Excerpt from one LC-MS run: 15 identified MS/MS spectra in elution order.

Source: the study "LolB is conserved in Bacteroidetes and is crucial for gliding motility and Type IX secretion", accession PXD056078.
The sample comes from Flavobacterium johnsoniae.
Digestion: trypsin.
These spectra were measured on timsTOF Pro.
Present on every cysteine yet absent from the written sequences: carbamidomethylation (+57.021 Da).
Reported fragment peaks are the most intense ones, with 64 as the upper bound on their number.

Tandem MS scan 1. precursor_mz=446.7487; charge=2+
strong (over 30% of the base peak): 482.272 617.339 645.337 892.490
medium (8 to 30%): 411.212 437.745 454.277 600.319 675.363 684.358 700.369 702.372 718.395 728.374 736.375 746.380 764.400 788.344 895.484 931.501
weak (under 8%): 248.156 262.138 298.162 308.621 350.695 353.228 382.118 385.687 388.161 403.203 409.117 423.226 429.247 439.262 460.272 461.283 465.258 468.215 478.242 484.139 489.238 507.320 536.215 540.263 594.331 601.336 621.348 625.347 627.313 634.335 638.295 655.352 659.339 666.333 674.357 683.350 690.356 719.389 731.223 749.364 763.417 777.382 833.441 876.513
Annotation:
248.156: y2 +TK
540.263: y4 +EY
736.375: y6 +PV
353.228: b3 +RPV
482.272: b4 +E
645.337: b5 +Y
746.380: b6 +T
627.313: b5-H2O
728.374: b6-H2O
454.277: a4
617.339: a5
437.745: precursor-H2O(2+)
892.490: precursor
Candidate: RPVEYTK
Conf.: strong, 85%
Other contenders: anything else - very weak, 15%
Chemical formula: C40H65N11O12; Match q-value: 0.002; From protein: ribonucleoside-diphosphate reductase (BKM63_19660, A0A1J7BN86); Position in protein: 307-313; Stretches of unproven order: P2-V3

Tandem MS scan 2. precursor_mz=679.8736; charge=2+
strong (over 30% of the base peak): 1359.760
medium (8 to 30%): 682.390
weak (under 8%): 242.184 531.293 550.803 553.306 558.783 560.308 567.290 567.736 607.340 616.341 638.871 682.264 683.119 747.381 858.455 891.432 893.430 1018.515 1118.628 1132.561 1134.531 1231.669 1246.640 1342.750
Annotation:
531.293: y4
1018.515: y8
1132.561: y9 +N
682.390: b6-NH3
Candidate: LLNKTEEELNR
Conf.: strong, 90%
Chemical formula: C57H99N17O21; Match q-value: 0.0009; From protein: Transcriptional regulator (BKM63_20335, A0A1J7CKX5); Position in protein: 111-121; Stretches of unproven order: K4-E7, E8-R11

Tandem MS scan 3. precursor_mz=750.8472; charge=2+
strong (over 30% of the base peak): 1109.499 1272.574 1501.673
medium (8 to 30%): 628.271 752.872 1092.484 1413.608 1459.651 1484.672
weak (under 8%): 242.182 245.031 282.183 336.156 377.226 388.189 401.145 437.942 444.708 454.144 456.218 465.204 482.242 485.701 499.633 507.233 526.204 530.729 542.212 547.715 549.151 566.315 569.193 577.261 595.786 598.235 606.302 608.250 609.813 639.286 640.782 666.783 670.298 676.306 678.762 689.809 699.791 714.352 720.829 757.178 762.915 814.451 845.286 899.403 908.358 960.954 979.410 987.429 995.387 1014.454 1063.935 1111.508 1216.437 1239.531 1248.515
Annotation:
465.204: y4
628.271: y5 +Y
1109.499: y10
1272.574: y11 +Y
1092.484: y10-NH3
Candidate: EVYPNGNVYCGTK
Conf.: strong, 90%
Chemical formula: C65H97N17O22S; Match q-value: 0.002; Stretches of unproven order: E1-V2, P4-V8, C10-K13

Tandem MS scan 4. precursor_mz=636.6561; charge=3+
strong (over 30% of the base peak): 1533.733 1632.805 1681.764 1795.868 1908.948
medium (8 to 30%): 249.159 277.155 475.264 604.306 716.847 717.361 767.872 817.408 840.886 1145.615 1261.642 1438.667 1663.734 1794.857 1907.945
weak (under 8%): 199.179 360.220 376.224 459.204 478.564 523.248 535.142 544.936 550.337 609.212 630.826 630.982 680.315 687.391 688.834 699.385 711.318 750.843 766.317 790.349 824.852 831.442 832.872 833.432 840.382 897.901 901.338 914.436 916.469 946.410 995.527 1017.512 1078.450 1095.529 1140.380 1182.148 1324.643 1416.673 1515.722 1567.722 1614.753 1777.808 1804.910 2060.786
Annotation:
550.337: y4
687.391: y5 +H
916.469: y7 +ND
1017.512: y8 +T
1145.615: y9 +K
630.826: y10(2+) +D
1794.857: y15
277.155: b2 +IY
376.224: b3 +V
1515.722: y13-NH3
249.159: a2
630.982: precursor-NH3(3+)
Candidate: IYVTGNDKTNDHVIYR
Conf.: strong, 90%
Chemical formula: C84H130N24O27; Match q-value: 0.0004; Stretches of unproven order: T4-N6, N10-D11, V13-R16

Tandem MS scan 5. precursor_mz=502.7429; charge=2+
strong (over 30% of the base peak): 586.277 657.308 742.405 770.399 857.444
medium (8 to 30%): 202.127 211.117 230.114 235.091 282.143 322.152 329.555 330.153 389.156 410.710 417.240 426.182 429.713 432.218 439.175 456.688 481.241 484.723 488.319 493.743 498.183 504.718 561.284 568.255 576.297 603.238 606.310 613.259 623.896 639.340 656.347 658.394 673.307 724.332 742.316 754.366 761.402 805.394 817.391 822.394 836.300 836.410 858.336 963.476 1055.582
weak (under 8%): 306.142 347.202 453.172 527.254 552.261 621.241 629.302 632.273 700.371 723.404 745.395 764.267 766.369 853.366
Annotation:
235.091: y2 +SE
586.277: b5
657.308: b6 +A
770.399: b7 +L
211.117: b2-NH3
568.255: b5-H2O
493.743: precursor-H2O(2+)
Candidate: ARGWDALSE
Conf.: strong, 85%
Other contenders: anything else - very weak, 15%
Chemical formula: C43H65N13O15; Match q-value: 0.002; From protein: Thiamine-monophosphate kinase (thiL, A0A1J7CCQ4); Position in protein: 340-348; Stretches of unproven order: A1-D5, S8-E9

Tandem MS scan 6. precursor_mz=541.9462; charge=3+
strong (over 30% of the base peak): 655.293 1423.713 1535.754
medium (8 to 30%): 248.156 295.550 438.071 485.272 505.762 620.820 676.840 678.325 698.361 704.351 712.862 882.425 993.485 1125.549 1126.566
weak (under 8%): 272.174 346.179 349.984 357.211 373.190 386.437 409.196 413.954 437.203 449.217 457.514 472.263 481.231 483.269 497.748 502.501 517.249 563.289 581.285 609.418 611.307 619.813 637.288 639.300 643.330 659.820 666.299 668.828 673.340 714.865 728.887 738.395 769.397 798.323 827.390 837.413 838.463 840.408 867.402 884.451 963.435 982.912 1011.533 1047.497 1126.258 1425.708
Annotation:
248.156: y2 +TK
655.293: y5 +DYE
882.425: y7 +NL
505.762: y8(2+) +K
1125.549: y9 +D
619.813: y10(2+) +I
676.840: y11(2+) +N
1423.713: y12 +A
485.272: b9(2+)
637.288: y5-H2O
993.485: y8-NH3
611.307: y10-NH3(2+)
357.211: internal IDK
Candidate: SLANIDKNLDYETK
Conf.: very strong, 99%
Chemical formula: C70H114N18O26; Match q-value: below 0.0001; Stretches of unproven order: S1-L2, N8-L9, D10-E12, T13-K14

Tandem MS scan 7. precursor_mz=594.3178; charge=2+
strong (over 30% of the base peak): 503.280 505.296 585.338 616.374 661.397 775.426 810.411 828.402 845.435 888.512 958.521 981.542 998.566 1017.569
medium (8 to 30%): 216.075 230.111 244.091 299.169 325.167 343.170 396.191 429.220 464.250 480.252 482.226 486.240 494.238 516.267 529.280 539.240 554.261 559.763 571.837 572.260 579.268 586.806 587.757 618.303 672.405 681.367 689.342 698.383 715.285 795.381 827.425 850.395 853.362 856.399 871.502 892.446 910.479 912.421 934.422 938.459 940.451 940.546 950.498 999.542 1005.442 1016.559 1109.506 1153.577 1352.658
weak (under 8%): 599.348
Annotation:
503.280: y4
616.374: y5 +I
845.435: y7 +ND
958.521: y8 +L
230.111: b2 +TQ
572.260: b5 +LND
464.250: b8(2+) +IKN
599.348: y5-NH3
827.425: y7-H2O
828.402: y7-NH3
554.261: b5-H2O
910.479: b8-NH3
Candidate: TQLNDIKNEL
Conf.: strong, 95%
Chemical formula: C50H86N14O19; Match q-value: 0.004; From protein: Transcriptional regulator (BKM63_10570, A0A1J7BTN7); Position in protein: 101-110; Stretches of unproven order: T1-Q2, N4-D5, K7-N8, E9-L10
Looks chimeric with: GIQLNGVGTSIK (2+, m/z 593.84): b3 299.169, y5 505.296, y8 775.426, y9 888.512

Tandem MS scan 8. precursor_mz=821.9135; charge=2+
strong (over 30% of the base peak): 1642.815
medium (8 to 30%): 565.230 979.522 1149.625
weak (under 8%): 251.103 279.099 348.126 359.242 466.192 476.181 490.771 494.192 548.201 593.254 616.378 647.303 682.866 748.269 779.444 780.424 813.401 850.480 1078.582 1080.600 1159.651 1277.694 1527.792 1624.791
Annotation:
359.242: y3 +ALR
616.378: y5 +KE
779.444: y6 +Y
850.480: y7 +A
979.522: y8 +E
1078.582: y9 +V
1149.625: y10 +A
1277.694: y11 +Q
682.866: y12(2+) +S
1527.792: y13 +Y
279.099: b2 +DY
494.192: b4 +SQ
565.230: b5 +A
348.126: b3-H2O
476.181: b4-H2O
548.201: b5-NH3
251.103: a2
466.192: a4
813.401: precursor-NH3(2+)
1642.815: precursor
Candidate: DYSQAVEAYKEALR
Conf.: very strong, 99%
Chemical formula: C72H111N19O25; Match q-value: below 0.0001; From protein: Tetratricopeptide repeat-containing protein (SAMN05444388_10994, A0A1M5S280); Position in protein: 107-120; Stretches of unproven order: K10-E11, A12-R14

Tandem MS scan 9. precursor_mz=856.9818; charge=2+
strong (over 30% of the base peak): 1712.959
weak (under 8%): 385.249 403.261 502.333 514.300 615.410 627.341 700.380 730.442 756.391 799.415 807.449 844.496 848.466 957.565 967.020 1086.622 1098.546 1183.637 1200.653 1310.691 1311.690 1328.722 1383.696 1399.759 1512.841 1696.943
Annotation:
403.261: y3 +QKK
502.333: y4 +V
615.410: y5 +L
730.442: y6 +D
844.496: y7 +N
957.565: y8 +L
1086.622: y9 +E
1200.653: y10 +N
1328.722: y11 +Q
1399.759: y12 +A
700.380: y12(2+)
1512.841: y13 +L
807.449: y14(2+) +T
385.249: b4
627.341: b6 +QN
756.391: b7 +E
1098.546: b10 +LND
1310.691: b12 +LV
1183.637: y10-NH3
1311.690: y11-NH3
848.466: precursor-NH3(2+)
1712.959: precursor
Candidate: VTLAQNELNDLVQKK
Conf.: very strong, 99%
Chemical formula: C74H129N21O25; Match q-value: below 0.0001; From protein: Outer membrane protein beta-barrel domain-containing protein (Fjoh_1789, A5FIZ8); Position in protein: 87-101; Stretches of unproven order: Q13-K15

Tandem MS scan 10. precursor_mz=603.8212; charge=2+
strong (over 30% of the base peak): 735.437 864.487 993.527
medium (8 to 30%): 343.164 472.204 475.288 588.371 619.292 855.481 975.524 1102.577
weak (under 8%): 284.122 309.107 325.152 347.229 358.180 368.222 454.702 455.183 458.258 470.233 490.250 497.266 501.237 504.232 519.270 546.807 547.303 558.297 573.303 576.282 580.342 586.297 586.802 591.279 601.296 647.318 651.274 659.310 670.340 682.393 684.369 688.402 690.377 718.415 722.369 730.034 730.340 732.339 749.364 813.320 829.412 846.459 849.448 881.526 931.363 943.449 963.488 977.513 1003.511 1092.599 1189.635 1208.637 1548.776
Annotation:
347.229: y3 +TVK
475.288: y4 +Q
588.371: y5 +I
735.437: y6 +F
368.222: y6(2+)
864.487: y7 +E
993.527: y8 +E
497.266: y8(2+)
1092.599: y9 +V
546.807: y9(2+)
343.164: b3 +NVE
472.204: b4 +E
458.258: y4-NH3
718.415: y6-NH3
846.459: y7-H2O
975.524: y8-H2O
325.152: b3-H2O
455.183: b4-NH3
943.449: b8-H2O
Candidate: NVEEFIQTVK
Conf.: very strong, 99%
Chemical formula: C54H87N13O18; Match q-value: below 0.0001; Stretches of unproven order: T8-K10

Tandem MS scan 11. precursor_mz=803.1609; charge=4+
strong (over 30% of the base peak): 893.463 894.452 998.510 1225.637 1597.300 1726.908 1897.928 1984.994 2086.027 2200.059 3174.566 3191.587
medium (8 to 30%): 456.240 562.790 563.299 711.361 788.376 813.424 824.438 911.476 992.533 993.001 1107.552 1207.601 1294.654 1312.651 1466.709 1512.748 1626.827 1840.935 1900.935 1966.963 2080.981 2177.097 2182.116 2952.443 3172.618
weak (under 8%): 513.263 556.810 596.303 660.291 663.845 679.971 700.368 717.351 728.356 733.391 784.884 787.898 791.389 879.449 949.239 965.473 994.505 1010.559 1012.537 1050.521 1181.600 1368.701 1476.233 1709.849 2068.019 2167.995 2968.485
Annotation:
788.376: y7
998.510: y9 +PI
663.845: y12(2+) +NTI
1512.748: y14 +DA
813.424: y15(2+) +I
1726.908: y16 +T
1840.935: y17 +N
1897.928: y18 +G
1984.994: y19 +S
993.001: y19(2+)
2086.027: y20 +T
2200.059: y21 +N
2968.485: y29
711.361: b7
824.438: b8 +I
911.476: b9 +S
456.240: b9(2+)
1010.559: b10 +V
562.790: b11(2+) +N
1225.637: b12 +T
1312.651: b13 +S
1709.849: y16-NH3
1966.963: y19-H2O
2068.019: y20-H2O
1476.233: y29-NH3(2+)
893.463: b9-H2O
894.452: b9-NH3
992.533: b10-H2O
1107.552: b11-NH3
1207.601: b12-H2O
1294.654: b13-H2O
1466.709: b15-NH3
2080.981: b21-H2O
Candidate: IQHAGGFISVNTSGNTIDANTIPIPKDDADK
Conf.: very strong, 99%
Chemical formula: C138H221N39O49; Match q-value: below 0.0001; From protein: Succinate dehydrogenase / fumarate reductase iron-sulfur subunit (SAMN05444388_109144, A0A1M6NXJ4); Position in protein: 123-153; Stretches of unproven order: I1-Q2, H3-F7, D18-A19, N20-I22, P23-I24, P25-K31

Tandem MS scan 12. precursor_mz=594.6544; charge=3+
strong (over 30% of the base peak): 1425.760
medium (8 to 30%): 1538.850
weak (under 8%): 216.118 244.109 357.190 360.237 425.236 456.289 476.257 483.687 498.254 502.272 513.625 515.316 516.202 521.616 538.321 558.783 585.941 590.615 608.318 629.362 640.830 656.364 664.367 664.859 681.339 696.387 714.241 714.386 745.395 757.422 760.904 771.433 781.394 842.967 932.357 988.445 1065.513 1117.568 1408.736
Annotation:
515.316: y5
629.362: y6 +N
558.783: y10(2+)
608.318: y11(2+) +V
664.859: y12(2+) +L
1425.760: y13 +P
1538.850: y14 +I
513.625: y14(3+)
244.109: b2 +GW
357.190: b3 +I
1408.736: y13-NH3
Candidate: GWIPLVDKEDNPGLTK
Conf.: strong, 90%
Chemical formula: C81H128N20O25; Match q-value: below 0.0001; From protein: Phosphatidylcholine 1-acylhydrolase (SAMN05444388_10277, A0A1M5IGF8); Position in protein: 170-185; Stretches of unproven order: G1-W2, D7-D10, P12-K16

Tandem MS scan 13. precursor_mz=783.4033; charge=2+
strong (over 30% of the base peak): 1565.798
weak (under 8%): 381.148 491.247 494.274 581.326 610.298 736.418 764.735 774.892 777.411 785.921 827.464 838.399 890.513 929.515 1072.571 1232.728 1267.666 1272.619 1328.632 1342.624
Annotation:
581.326: y5
827.464: y7 +VF
1072.571: y10 +GST
381.148: b3 +HNE
838.399: b8
1272.619: b12
774.892: precursor-NH3(2+)
1565.798: precursor
Candidate: HNELGSTVFSSLFK
Conf.: strong, 90%
Chemical formula: C71H108N18O22; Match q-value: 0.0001; From protein: Lycopene beta and epsilon cyclase (Fjoh_0926, A5FLG7); Position in protein: 334-347; Stretches of unproven order: H1-E3, G5-T7, S10-L12, F13-K14

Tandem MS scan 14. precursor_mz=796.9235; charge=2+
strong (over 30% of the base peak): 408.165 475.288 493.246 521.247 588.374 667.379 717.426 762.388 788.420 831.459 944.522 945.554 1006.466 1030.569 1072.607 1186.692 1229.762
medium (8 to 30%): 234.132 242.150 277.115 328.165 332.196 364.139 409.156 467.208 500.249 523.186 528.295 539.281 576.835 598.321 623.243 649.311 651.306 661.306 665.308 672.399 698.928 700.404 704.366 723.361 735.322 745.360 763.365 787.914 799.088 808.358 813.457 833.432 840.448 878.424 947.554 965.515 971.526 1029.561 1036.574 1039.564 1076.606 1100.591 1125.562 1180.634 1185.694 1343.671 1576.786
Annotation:
475.288: y4
588.374: y5 +L
717.426: y6 +E
831.459: y7 +N
1072.607: y9 +QL
1185.694: y10 +L
408.165: b3 +MEF
521.247: b4 +L
649.311: b5 +Q
762.388: b6 +L
700.404: y6-NH3
813.457: y7-H2O
528.295: y9-NH3(2+)
745.360: b6-NH3
787.914: precursor-H2O(2+)
788.420: precursor-NH3(2+)
Candidate: MEFLQLNELQLSK
Conf.: very strong, 99%
Chemical formula: C71H117N17O22S; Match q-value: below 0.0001; From protein: Crossover junction endodeoxyribonuclease RuvC (ruvC, A0A1M5GU90); Position in protein: 29-41; Stretches of unproven order: M1-F3, Q10-K13

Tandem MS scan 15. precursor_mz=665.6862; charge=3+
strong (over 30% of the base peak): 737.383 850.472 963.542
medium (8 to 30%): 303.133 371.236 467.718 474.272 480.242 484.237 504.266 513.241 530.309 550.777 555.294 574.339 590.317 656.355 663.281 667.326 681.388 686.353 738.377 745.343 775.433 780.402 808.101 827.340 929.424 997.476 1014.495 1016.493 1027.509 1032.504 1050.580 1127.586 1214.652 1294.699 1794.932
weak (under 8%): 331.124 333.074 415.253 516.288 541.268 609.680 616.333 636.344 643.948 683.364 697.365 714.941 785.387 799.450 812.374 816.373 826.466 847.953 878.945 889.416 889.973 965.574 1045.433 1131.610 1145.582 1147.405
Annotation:
590.317: y5
737.383: y6 +F
850.472: y7 +L
963.542: y8 +I
1050.580: y9 +S
1794.932: y16
1032.504: b10
1145.582: b11 +I
738.377: y13-H2O(2+)
1014.495: b10-H2O
1127.586: b11-H2O
331.124: internal QDS
Candidate: SLMGLVTQDSILFNDTIK
Conf.: strong, 90%
Chemical formula: C88H147N21O29S; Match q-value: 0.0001; Stretches of unproven order: S1-L2, M3-D9, N14-K18